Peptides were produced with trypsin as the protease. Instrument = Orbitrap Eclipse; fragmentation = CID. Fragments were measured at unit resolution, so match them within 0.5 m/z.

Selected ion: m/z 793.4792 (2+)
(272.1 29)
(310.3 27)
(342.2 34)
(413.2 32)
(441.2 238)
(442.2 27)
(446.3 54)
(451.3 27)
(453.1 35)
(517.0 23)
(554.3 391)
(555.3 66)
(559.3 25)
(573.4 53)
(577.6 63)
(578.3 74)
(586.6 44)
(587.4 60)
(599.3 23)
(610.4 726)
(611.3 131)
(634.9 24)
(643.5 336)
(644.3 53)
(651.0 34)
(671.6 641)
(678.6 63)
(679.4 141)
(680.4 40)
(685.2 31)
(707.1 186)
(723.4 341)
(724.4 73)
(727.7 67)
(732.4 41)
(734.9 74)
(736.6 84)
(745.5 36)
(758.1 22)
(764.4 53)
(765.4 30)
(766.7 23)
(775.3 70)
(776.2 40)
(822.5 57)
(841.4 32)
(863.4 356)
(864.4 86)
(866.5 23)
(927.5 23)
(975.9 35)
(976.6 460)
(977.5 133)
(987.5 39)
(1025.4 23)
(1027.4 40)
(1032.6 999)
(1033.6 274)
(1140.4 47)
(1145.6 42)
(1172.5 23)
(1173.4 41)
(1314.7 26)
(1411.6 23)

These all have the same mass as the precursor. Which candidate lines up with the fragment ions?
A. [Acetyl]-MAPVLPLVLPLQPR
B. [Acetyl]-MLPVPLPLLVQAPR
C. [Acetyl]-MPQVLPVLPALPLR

A: [Acetyl]-MAPVLPLVLPLQPR.

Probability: 99%
Marked peaks:
272.1 → y2
342.2 → b3
413.2 → a4
441.2 → b4
442.2 → b4 iso1
517.0 → y9++
554.3 → b5
555.3 → b5 iso1
573.4 → y10++
610.4 → y5
611.3 → y5 iso1
671.6 → y12++
707.1 → y13++
723.4 → y6
724.4 → y6 iso1
764.4 → b7
765.4 → b7 iso1
822.5 → y7
863.4 → b8
864.4 → b8 iso1
976.6 → b9
977.5 → b9 iso1
1032.6 → y9
1033.6 → y9 iso1
1145.6 → y10
1314.7 → b12